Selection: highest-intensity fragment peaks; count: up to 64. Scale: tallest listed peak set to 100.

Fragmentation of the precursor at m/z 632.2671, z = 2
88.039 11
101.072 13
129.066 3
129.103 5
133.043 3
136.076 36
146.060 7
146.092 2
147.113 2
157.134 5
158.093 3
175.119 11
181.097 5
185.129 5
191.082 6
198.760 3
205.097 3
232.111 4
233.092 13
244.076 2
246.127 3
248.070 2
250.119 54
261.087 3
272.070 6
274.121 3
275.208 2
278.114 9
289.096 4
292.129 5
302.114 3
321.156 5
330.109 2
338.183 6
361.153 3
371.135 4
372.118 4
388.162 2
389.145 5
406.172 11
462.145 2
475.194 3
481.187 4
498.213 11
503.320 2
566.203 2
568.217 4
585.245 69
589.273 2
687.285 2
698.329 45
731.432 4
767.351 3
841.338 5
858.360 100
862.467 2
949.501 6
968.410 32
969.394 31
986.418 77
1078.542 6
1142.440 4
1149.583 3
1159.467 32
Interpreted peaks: y6 858.360, y7 986.418, y4 585.245, a2 250.119, y5 698.329, imm. Y 136.076, y7-H2O 968.410, y7-NH3 969.394, imm. Q 101.072, y3 498.213, y1 175.119, b3 406.172, b2 278.114, y2 338.183, y6-NH3 841.338, y2-NH3 321.156, int. YQ 292.129, b3-NH3 389.145, y3-NH3 481.187, y4-NH3 568.217, int. QC(+57.02) 289.096, int. C(+57.02)IS 361.153, b2-NH3 261.087, int. C(+57.02)I-CO 246.127, imm. C(cam) 133.043, y1-NH3 158.093, int. C(+57.02)I 274.121, b3-H2O 388.162, int. SC(+57.02) 248.070, b4 566.203
First choice: NYQC(+57.02)ISC(+57.02)YR
Est. probability: 99%
PTMs: carbamidomethylation on C4 and carbamidomethylation on C7
Molecular formula: C52H78N16O17S2
Calculated mass: 1262.5172 Da
Mass error: +1.9 ppm
Explained intensity: 77%
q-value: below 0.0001
Protein match: Beta-galactosidase (lacZ, A0A0B7GXG2)
Residues: 53-61
Observed mass: 1262.520 Da
Further peaks fit a co-eluting peptide: IAESMVEDIKK, 2+, precursor 631.84. Ions: y1 147.113, b2 185.129, y2 275.208, y4 503.320, y6 731.432, y7 862.467, y8 949.501, y9 1078.542, y10 1149.583

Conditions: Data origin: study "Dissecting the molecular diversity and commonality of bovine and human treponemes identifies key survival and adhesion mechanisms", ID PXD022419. Experimental condition: organism: Treponema phagedenis; material: cell pellet. Proteolysis was carried out with trypsin. Instrument for these spectra: Q Exactive.